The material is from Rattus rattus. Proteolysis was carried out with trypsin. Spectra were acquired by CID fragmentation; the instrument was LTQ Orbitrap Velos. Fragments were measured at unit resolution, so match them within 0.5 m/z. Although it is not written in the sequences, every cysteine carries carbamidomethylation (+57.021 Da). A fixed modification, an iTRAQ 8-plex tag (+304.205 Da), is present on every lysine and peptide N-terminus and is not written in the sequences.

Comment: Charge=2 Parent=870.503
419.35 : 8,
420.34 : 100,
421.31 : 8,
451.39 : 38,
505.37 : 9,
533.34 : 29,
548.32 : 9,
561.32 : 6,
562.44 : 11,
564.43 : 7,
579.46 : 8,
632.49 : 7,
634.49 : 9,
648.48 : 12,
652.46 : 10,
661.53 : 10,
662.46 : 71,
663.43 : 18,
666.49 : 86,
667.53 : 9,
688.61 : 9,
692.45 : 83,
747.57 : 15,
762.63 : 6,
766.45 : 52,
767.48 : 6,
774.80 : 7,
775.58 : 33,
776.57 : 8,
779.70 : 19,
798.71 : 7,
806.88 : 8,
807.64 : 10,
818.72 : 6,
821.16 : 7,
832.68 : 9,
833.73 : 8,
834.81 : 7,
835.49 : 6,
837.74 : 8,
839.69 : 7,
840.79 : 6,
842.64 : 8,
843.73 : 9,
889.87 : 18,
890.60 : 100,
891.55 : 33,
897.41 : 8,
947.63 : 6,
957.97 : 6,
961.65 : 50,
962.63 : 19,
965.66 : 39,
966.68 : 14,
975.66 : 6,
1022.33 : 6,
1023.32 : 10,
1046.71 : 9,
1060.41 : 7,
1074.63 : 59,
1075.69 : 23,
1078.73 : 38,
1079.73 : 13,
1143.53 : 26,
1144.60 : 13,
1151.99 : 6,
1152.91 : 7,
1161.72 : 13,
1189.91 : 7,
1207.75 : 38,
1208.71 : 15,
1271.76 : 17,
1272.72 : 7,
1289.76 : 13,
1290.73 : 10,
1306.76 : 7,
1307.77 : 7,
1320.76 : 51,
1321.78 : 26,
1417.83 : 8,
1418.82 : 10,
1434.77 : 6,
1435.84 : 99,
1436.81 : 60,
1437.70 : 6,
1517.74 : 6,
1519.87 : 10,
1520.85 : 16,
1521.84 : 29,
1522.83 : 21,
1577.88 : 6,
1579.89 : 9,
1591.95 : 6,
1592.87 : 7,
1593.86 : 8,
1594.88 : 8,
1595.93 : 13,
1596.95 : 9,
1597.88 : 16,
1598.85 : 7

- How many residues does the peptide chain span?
  A total of 10 residues.

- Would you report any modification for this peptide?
  No modification to report.

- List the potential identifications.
  * DIEIDALSQK (99%)

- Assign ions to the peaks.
  451.39	y1
579.46	y2
666.49	y3
779.70	y4
965.66	y6
1078.73	y7
1207.75	y8
1320.76	y9
420.34	b1
533.34	b2
662.46	b3
775.58	b4
890.60	b5
961.65	b6
1074.63	b7
1161.72	b8
1289.76	b9
562.44	y2-NH3
648.48	y3-H2O
762.63	y4-NH3
947.63	y6-H2O
1271.76	b9-H2O
505.37	a2
634.49	a3
747.57	a4
1046.71	a7
421.31	b1 13C
663.43	b3 13C
667.53	y3 13C
776.57	b4 13C
891.55	b5 13C
962.63	b6 13C
966.68	y6 13C
1075.69	b7 13C
1079.73	y7 13C
1208.71	y8 13C
1290.73	b9 13C
1321.78	y9 13C

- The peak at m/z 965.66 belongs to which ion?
  The signal at m/z 965.66 is annotated y6: the last 6 residues (DALSQK), charge 1+.